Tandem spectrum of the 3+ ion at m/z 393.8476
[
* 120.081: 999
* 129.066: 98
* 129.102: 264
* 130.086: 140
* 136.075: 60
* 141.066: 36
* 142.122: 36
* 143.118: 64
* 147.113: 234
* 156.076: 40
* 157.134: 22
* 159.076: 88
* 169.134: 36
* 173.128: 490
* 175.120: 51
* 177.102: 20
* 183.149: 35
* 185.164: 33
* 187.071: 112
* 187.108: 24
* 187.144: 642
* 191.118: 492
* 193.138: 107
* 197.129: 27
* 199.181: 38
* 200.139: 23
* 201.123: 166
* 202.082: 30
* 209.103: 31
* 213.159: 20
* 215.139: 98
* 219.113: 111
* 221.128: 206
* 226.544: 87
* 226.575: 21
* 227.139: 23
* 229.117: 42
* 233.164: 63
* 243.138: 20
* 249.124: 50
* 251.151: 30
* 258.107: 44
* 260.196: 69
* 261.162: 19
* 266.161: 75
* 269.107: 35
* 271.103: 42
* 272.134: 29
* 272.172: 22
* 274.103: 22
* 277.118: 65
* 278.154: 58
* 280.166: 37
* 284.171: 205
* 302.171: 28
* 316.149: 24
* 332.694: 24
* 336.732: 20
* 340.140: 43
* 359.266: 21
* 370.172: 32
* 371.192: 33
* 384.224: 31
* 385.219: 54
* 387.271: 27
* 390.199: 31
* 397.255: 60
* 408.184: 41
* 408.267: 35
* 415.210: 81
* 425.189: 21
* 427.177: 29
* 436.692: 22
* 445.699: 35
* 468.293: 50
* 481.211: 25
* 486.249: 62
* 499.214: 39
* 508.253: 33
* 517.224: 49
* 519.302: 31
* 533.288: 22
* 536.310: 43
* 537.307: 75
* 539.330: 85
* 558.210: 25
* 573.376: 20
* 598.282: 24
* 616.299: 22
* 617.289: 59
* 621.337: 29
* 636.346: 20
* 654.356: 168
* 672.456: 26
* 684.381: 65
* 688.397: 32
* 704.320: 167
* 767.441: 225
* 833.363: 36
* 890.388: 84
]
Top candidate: AFAGESMAHMK [99%]
Mods: none; Precursor error: -0.2 ppm; Bonds covered: 9 of 10; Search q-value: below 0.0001; Protein: Rubrerythrin (Ferpe_0520, H9UAW5); Precursor neutral mass: 1178.521 Da
Peak identities: 120.08 immonium F, 191.12 a2, 129.10 y1-H2O, 147.11 y1, 704.32 y6, 130.09 y1-NH3, 219.11 b2, 890.39 y8, 415.21 y3, 486.25 y4, 617.29 y5, 278.15 y2, 258.11 int(AGE), 408.18 y7-H2O^2, 833.36 y7, 445.70 y8^2, 427.18 int(SMAH), 272.13 b3-H2O, 481.21 y9^2, 274.10 int(GES), 436.69 y8-H2O^2

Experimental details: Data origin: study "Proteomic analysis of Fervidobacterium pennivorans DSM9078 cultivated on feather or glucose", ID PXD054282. The material is from Fervidobacterium pennivorans DSM 9078. Recorded for this sample: strain: DSM 9078; genome: CP003260. The protease used was trypsin. Which instrument? Orbitrap Exploris 480.